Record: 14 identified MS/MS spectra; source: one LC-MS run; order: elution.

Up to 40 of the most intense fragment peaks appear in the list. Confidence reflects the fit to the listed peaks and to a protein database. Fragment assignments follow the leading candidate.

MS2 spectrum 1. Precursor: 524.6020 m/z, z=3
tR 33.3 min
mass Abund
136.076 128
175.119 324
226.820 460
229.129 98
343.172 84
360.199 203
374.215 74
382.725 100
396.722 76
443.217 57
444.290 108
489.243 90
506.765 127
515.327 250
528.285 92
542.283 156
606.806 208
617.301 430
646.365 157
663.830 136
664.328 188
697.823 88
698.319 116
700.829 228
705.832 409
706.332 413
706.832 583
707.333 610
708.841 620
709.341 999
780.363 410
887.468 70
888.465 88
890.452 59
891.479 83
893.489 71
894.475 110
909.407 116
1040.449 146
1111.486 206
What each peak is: 617.301: y6 | 780.363: y7 | 175.119: y1 | 515.327: b2-NH3 | 606.806: b8²⁺ | 1111.486: y10 | 360.199: y3 | 664.328: b9²⁺ isotope | 646.365: b3-NH3 | 542.283: b7²⁺ | 1040.449: y9 | 663.830: b9²⁺ | 136.076: immonium Y | 506.765: b6²⁺ | 909.407: y8 | 229.129: y2-NH3 | 489.243: y4 | 343.172: y3-NH3 | 396.722: b4²⁺
Match: [TMTpro]-RAMEYGAENAR
Estimated probability: 99%
Mods: a TMTpro tag on the N-terminus

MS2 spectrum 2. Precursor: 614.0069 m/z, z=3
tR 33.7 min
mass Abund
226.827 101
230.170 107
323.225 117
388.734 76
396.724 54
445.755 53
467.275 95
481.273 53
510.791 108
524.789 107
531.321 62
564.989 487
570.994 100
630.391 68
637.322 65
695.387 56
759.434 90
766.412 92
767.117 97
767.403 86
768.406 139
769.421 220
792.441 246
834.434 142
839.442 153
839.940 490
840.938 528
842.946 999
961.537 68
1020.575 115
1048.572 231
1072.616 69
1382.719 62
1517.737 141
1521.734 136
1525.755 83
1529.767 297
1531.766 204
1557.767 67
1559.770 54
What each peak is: 792.441: y4 | 1048.572: b7 | 1020.575: a7 | 524.789: b7²⁺ | 759.434: b4-NH3 | 388.734: b4²⁺ | 961.537: b6 | 630.391: b3-NH3 | 531.321: b2-NH3 | 695.387: y3 | 396.724: y4²⁺ | 445.755: b5²⁺ | 481.273: b6²⁺
Match: [TMTpro]-SRVENASPK[TMTpro]DE
Estimated probability: 99%
Mods: a TMTpro tag on the N-terminus and a TMTpro tag on K9

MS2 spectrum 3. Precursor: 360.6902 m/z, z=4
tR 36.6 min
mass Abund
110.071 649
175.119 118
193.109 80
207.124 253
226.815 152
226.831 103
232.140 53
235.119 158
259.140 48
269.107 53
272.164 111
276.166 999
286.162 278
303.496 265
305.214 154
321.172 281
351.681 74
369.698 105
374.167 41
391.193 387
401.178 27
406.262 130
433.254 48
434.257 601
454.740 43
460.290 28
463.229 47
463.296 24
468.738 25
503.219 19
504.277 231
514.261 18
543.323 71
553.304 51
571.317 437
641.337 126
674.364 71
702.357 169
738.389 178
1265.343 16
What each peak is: 276.166: y2 | 110.071: immonium H | 434.257: b1 | 571.317: b2 | 391.193: y3 | 321.172: y5²⁺ | 286.162: b2²⁺ | 207.124: int(PH-CO) | 504.277: y4 | 738.389: y6 | 702.357: b3 | 235.119: int(PH) | 305.214: cleaved tag | 406.262: a1 | 641.337: y5 | 175.119: y1 | 369.698: y6²⁺ | 351.681: b3²⁺ | 674.364: a3 | 543.323: a2 | 269.107: int(HM) | 553.304: b2-H2O | 259.140: y2-NH3 | 463.229: int(PHID) | 374.167: y3-NH3 | 468.738: b5²⁺ | 503.219: int(HMPH)
Match: [TMTpro]-EHMPHIDTR
Estimated probability: 99%
Mods: a TMTpro tag on the N-terminus

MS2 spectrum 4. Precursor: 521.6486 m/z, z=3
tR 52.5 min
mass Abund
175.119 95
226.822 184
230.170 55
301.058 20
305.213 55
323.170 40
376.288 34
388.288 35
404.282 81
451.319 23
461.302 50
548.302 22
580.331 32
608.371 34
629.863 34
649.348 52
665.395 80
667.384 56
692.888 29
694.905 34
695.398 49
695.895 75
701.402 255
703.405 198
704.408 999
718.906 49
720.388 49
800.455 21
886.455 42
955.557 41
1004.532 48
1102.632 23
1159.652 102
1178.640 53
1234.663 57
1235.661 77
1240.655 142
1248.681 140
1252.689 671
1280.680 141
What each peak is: 1159.652: y8 | 175.119: y1 | 404.282: b1 | 665.395: b4 | 305.213: cleaved tag | 461.302: b2 | 955.557: y6 | 694.905: b8²⁺ | 376.288: a1 | 608.371: b3 | 580.331: y8²⁺ | 1102.632: y7
Match: [TMTpro]-VGFGYGK[TMTpro]AR
Estimated probability: 90%
Mods: a TMTpro tag on the N-terminus and a TMTpro tag on K7

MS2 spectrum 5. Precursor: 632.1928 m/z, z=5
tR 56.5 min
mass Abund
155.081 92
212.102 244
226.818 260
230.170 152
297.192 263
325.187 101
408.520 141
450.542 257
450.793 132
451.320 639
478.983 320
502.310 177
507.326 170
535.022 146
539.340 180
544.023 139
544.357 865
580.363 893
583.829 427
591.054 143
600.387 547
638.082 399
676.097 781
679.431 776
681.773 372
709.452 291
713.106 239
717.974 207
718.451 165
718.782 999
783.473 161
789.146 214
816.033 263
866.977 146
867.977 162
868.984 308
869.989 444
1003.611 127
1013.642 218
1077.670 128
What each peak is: 718.782: b11³⁺ | 580.363: y2 | 544.357: b6³⁺ | 676.097: b10³⁺ | 679.431: y3 | 451.320: y1 | 600.387: b8³⁺ | 638.082: b9³⁺ | 478.983: b4³⁺ | 709.452: b4-NH3²⁺ | 816.033: b6²⁺ | 212.102: int(PGG) | 1013.642: b10²⁺ | 789.146: b14³⁺ | 717.974: b4²⁺ | 502.310: y7²⁺ | 1077.670: b11²⁺ | 1003.611: y7 | 325.187: int(PGGI) | 155.081: int(PG)
Match: [TMTpro]-K[TMTpro]HQK[TMTpro]PVPALNQPGGIVEK[TMTpro]
Estimated probability: 99%
Mods: a TMTpro tag on the N-terminus, a TMTpro tag on K1, a TMTpro tag on K4 and a TMTpro tag on K18

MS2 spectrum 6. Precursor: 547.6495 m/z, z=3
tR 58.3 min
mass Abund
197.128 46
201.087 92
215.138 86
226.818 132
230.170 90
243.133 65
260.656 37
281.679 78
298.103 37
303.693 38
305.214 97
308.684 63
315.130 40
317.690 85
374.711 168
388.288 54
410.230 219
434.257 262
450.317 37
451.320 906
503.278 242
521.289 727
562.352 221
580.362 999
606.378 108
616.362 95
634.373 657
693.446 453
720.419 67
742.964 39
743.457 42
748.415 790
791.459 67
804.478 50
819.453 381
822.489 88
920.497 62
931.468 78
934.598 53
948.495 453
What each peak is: 580.362: y2 | 451.320: y1 | 748.415: b4 | 521.289: b2 | 634.373: b3 | 693.446: y3 | 948.495: b6 | 819.453: b5 | 434.257: b1 | 503.278: b2-H2O | 562.352: y2-H2O | 606.378: a3 | 305.214: cleaved tag | 616.362: b3-H2O | 201.087: int(AE) | 822.489: y4 | 215.138: int(EL-CO) | 281.679: y2-H2O²⁺ | 931.468: b6-NH3 | 720.419: a4 | 791.459: a5 | 243.133: int(EL) | 920.497: a6 | 804.478: y4-H2O | 315.130: int(NAE)
Match: [TMTpro]-ESLNAELEK[TMTpro]
Estimated probability: 99%
Mods: a TMTpro tag on the N-terminus and a TMTpro tag on K9

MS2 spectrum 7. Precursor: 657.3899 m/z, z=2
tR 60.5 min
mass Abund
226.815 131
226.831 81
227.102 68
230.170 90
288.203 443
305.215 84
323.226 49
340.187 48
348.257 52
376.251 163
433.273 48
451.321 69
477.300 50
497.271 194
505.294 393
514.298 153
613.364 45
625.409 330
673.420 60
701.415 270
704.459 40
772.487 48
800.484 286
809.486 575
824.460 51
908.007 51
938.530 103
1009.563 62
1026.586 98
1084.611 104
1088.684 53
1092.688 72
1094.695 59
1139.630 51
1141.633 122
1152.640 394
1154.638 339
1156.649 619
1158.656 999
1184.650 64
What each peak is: 809.486: y7 | 288.203: y2 | 505.294: b2 | 800.484: b5 | 701.415: b4 | 497.271: y4-NH3 | 376.251: b1 | 514.298: y4 | 938.530: y8 | 1026.586: b7 | 305.215: cleaved tag | 227.102: int(EP) | 673.420: a4 | 348.257: a1 | 477.300: a2 | 772.487: a5 | 340.187: int(PEL) | 613.364: y5
Match: [TMTpro]-AEPVVPELR
Estimated probability: 99%
Mods: a TMTpro tag on the N-terminus

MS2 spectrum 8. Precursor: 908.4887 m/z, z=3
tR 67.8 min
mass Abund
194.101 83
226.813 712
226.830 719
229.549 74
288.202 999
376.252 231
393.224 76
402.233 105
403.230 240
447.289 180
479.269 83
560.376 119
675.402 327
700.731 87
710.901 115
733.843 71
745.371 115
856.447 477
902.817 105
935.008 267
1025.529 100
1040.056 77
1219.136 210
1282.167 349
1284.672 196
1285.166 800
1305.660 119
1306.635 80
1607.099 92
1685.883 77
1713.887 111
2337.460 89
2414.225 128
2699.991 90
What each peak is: 288.202: y2 | 856.447: y7 | 675.402: b4 | 403.230: y3 | 376.252: b1 | 447.289: b2 | 560.376: b3 | 902.817: precursor-NH3³⁺
Match: [TMTpro]-AALDAGATEAEMK[TMTpro]PIQDDIR
Estimated probability: 90%
Mods: a TMTpro tag on the N-terminus and a TMTpro tag on K13

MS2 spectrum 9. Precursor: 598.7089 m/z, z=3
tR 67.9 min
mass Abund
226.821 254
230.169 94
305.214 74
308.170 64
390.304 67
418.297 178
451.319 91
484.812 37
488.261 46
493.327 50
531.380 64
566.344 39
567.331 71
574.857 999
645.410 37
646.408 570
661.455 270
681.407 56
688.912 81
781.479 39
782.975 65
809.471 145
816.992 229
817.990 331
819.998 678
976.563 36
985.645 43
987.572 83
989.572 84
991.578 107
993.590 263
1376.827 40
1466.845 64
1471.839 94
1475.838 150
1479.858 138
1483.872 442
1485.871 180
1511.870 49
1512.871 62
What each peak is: 574.857: y7²⁺ | 646.408: b3 | 661.455: y3 | 418.297: b1 | 809.471: b4 | 451.319: y1 | 688.912: y9²⁺ | 305.214: cleaved tag | 567.331: b7²⁺ | 390.304: a1 | 531.380: b2 | 493.327: y6²⁺ | 488.261: int(YPAR) | 985.645: y6 | 1376.827: y9 | 566.344: y7-NH3²⁺ | 781.479: a4 | 484.812: y6-NH3²⁺
Match: [TMTpro]-ILDYPARPLK[TMTpro]
Estimated probability: 99%
Mods: a TMTpro tag on the N-terminus and a TMTpro tag on K10

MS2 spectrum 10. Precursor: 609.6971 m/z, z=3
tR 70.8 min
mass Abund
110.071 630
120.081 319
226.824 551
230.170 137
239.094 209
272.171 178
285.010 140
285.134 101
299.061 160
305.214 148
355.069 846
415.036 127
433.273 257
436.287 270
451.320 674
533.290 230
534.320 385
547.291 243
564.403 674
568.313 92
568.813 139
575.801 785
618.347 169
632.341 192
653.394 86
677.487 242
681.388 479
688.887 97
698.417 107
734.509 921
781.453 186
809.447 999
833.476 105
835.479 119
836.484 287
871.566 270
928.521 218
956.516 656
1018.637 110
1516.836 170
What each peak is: 809.447: b4 | 734.509: y4 | 575.801: b7²⁺ | 564.403: y2 | 451.320: y1 | 956.516: b5 | 110.071: immonium H | 681.388: b3 | 534.320: b2 | 120.081: immonium F | 436.287: y5²⁺ | 871.566: y5 | 433.273: b1 | 547.291: b6²⁺ | 677.487: y3 | 928.521: a5 | 632.341: b8²⁺ | 781.453: a4 | 305.214: cleaved tag | 1018.637: y6 | 285.134: int(FH) | 688.887: b9²⁺ | 653.394: a3
Match: [TMTpro]-QTFQFHGILK[TMTpro]
Estimated probability: 99%
Mods: a TMTpro tag on the N-terminus and a TMTpro tag on K10

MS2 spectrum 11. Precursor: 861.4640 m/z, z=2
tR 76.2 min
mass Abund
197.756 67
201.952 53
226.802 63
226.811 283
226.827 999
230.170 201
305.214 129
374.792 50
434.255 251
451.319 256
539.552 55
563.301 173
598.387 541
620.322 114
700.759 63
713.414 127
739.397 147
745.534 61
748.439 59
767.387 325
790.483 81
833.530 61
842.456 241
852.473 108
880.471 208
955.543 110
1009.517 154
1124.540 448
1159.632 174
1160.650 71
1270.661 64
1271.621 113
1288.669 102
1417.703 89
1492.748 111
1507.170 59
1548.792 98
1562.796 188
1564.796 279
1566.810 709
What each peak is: 598.387: y2 | 1124.540: b7 | 767.387: b4 | 451.319: y1 | 434.255: b1 | 842.456: y4 | 880.471: b5 | 1159.632: y7 | 563.301: b2 | 1009.517: b6 | 739.397: a4 | 305.214: cleaved tag | 713.414: y3 | 620.322: b3 | 1271.621: b8 | 955.543: y5 | 852.473: a5 | 1288.669: y8 | 1270.661: y8-H2O
Match: [TMTpro]-EEGFIEDFK[TMTpro]
Estimated probability: 99%
Mods: a TMTpro tag on the N-terminus and a TMTpro tag on K9

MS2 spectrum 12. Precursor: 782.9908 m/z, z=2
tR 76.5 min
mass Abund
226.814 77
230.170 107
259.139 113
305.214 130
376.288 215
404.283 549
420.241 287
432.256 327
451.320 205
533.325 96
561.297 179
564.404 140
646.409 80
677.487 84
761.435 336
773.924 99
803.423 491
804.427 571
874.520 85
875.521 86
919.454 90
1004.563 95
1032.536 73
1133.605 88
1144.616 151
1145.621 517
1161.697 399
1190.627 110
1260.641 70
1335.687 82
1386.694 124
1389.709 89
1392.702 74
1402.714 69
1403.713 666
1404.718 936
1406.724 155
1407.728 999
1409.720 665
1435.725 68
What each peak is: 404.283: b1 | 1161.697: y7 | 376.288: a1 | 451.320: y1 | 564.404: y2 | 305.214: cleaved tag | 677.487: y3
Match: [TMTpro]-VPMQQLLK[TMTpro]
Estimated probability: 98%
Mods: a TMTpro tag on the N-terminus and a TMTpro tag on K8
Another precursor seems to contribute: [TMTpro]-DLLDLEEGVTR, 2+, precursor 782.43. Ions: 432.256: y4 | 533.325: b2 | 561.297: y5 | 646.409: b3 | 761.435: b4 | 803.423: y7 | 874.520: b5 | 1144.616: y10

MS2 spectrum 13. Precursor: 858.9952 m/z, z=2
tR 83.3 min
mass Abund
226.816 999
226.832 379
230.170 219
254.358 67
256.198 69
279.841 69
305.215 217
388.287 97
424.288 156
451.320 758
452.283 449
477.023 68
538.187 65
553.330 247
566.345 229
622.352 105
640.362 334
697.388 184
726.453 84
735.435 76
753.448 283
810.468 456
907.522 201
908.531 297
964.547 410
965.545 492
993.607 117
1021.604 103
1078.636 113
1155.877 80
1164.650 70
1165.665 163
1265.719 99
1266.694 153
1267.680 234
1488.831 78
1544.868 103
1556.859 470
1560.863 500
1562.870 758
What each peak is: 451.320: y1 | 965.545: y6 isotope | 810.468: b5 | 452.283: b1 | 964.547: y6 | 640.362: b3 | 753.448: b4 | 553.330: b2 | 566.345: y2 | 305.215: cleaved tag | 907.522: b6 | 697.388: y3 | 424.288: a1 | 622.352: b3-H2O | 1265.719: y9 | 735.435: b4-H2O
Match: [TMTpro]-FTSLGPLMDK[TMTpro]
Estimated probability: 99%
Mods: a TMTpro tag on the N-terminus and a TMTpro tag on K10

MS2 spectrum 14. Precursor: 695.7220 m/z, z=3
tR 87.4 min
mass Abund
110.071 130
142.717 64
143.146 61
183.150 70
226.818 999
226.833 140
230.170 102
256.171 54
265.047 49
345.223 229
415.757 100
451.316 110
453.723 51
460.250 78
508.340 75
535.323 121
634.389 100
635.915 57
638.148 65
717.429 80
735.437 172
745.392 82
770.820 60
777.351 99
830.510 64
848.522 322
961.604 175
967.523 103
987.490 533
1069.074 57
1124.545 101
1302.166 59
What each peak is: 987.490: y9 | 848.522: b5 | 345.223: y3 | 961.604: b6 | 735.437: b4 | 110.071: immonium H | 535.323: b2 | 1124.545: y10 | 634.389: b3 | 777.351: y7 | 717.429: b4-H2O | 460.250: y4 | 830.510: b5-H2O
Match: [TMTpro]-MVVTLIHPIAMDDGLR
Estimated probability: 99%
Mods: a TMTpro tag on the N-terminus

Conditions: The digestion used trypsin. The mass spectrometer was Orbitrap Fusion Lumos.